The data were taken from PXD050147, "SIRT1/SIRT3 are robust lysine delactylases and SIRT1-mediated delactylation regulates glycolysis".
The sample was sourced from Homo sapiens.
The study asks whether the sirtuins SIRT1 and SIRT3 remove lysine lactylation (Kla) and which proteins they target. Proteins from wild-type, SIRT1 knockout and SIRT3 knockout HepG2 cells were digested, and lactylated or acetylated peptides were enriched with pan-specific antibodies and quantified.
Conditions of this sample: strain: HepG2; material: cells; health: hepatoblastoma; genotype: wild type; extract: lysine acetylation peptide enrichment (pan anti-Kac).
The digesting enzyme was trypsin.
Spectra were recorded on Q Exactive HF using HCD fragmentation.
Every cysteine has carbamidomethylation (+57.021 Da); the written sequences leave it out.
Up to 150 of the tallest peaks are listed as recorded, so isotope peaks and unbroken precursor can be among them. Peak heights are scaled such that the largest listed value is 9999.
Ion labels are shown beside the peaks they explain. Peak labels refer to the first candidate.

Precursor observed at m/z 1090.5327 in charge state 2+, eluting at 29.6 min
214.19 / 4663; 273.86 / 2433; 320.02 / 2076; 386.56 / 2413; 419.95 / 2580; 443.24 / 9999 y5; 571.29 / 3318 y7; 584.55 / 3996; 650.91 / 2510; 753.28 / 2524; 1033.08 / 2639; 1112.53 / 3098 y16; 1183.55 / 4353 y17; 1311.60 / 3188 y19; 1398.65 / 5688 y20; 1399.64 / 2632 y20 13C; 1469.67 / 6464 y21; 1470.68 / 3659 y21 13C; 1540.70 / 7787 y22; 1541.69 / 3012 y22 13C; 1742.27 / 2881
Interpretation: GK[+42.0106]GAAAAAAASGAAGGGGGGAGAGAPGGGR - good
PTMs: acetylation on K2
Cleavages seen: 8 of 29
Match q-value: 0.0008
Protein match: Integrator complex subunit 3 (INTS3, Q68E01)
Protein positions: 6-35
Taxon: Homo sapiens
Observed mass: 2179.051 Da
Stretches of unproven order: G1-A8, G12-A13, G15-A23, G24-A25, P26-R30